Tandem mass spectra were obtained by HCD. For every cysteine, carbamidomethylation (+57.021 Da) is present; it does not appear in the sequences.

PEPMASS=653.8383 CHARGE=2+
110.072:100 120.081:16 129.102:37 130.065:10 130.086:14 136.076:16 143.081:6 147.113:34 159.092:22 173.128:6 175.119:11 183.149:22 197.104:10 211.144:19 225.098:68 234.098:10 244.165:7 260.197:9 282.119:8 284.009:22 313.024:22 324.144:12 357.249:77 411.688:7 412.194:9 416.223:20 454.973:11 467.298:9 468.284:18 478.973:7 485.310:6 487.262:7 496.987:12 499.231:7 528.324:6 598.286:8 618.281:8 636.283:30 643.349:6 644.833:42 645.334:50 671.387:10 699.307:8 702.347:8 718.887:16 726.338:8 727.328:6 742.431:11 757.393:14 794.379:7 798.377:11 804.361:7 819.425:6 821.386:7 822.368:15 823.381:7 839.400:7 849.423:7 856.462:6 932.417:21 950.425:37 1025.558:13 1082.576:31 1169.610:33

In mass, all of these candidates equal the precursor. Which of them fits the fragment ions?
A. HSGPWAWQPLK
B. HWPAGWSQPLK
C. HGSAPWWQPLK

A, i.e. HSGPWAWQPLK.

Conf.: 0.99
Fragment assignments:
imm H: 110.072
y1-18: 129.102
y1-17: 130.086
y1: 147.113
imm W: 159.092
PL-28 internal: 183.149
a2: 197.104
PL internal: 211.144
b2: 225.098
y2: 260.197
b3: 282.119
y3: 357.249
b7^2: 411.688
y4-18: 467.298
y4-17: 468.284
y4: 485.310
b6-18: 618.281
b6: 636.283
p-18^2: 644.833
p-18^2 isotope: 645.334
y5: 671.387
y6: 742.431
b7-18: 804.361
b7: 822.368
b8-18: 932.417
b8: 950.425
y8: 1025.558
y9: 1082.576
y10: 1169.610